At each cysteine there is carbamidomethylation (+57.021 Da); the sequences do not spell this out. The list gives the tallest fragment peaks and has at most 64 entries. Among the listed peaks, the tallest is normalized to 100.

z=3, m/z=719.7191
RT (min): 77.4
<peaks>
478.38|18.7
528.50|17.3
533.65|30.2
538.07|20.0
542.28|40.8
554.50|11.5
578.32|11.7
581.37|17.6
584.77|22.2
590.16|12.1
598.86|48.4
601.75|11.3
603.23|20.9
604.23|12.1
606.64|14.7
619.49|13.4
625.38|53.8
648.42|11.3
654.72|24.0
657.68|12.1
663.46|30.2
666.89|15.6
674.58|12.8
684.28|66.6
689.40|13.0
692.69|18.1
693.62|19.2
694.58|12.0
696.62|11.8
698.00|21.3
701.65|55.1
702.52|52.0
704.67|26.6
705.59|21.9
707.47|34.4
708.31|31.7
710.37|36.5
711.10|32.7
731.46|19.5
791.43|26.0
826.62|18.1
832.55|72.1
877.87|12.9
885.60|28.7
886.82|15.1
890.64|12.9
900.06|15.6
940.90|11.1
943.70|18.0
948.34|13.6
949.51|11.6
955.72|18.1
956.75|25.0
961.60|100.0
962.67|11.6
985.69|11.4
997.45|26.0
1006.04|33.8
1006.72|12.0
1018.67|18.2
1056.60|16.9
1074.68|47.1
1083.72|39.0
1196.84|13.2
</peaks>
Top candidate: IREIISNEQIETQDELVK
Probability correct: 99%
PTMs: none
Molecular formula: C92H157N25O34
Theoretical neutral mass: 2156.1325 Da
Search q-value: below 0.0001
Protein: Arginine repressor (argR, A6QH66)
Residues: 11-28
Species: Staphylococcus aureus
Residues whose order the peaks leave open: I1-I5, S6-N7, Q13-E15
Ions assigned:
731.46: y6
832.55: y7
961.60: y8
1074.68: y9
538.07: y9(2+)
625.38: b5
826.62: b7
478.38: b8(2+)
1083.72: b9
542.28: b9(2+)
1196.84: b10
598.86: b10(2+)
663.46: b11(2+)
900.06: b15(2+)
956.75: b16(2+)
1006.04: b17(2+)
962.67: y8 M+1

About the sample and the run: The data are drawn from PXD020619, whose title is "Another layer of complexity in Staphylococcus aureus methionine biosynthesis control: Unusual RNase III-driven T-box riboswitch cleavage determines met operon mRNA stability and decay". Species of origin: Staphylococcus aureus subsp. aureus str. Newman. Peptides were generated by digestion with trypsin. Dissociation method: CID. MS2 resolution: low (0.5 m/z tolerance).